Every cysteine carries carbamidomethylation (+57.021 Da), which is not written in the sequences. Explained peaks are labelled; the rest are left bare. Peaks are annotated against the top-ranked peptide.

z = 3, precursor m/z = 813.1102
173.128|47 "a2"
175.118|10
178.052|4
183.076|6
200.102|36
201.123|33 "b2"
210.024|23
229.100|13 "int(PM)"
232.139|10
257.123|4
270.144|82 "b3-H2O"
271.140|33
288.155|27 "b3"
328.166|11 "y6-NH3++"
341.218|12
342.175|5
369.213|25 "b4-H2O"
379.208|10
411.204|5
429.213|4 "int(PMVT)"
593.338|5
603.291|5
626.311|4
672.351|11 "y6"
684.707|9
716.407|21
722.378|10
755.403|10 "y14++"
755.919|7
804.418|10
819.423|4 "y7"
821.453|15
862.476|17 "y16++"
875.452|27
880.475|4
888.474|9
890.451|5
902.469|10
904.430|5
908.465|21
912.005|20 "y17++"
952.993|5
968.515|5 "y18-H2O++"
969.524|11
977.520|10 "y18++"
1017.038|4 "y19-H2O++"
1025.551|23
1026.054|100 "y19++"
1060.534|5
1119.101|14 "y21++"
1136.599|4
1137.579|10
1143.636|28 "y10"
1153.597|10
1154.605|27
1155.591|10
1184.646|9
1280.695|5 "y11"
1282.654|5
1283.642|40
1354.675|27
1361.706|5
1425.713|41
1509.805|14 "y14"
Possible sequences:
1. SLSVPMVTLGTAHPVKFPEAVEK - secure, 99%
Mods: none
Calculated mass: 2436.3087 Da
Intensity explained: 46%
Backbone bonds with an ion: 11 of 22
Protein: Threonine synthase (thrC, P29363)
Measured neutral mass: 2436.309 Da

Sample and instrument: Origin (species): Pseudomonas aeruginosa PAO1. Sample details: strain: PAO1; material: cell lysate; medium: iron-starvation medium. Enzymatic digestion was performed using trypsin. Spectra from Q Exactive.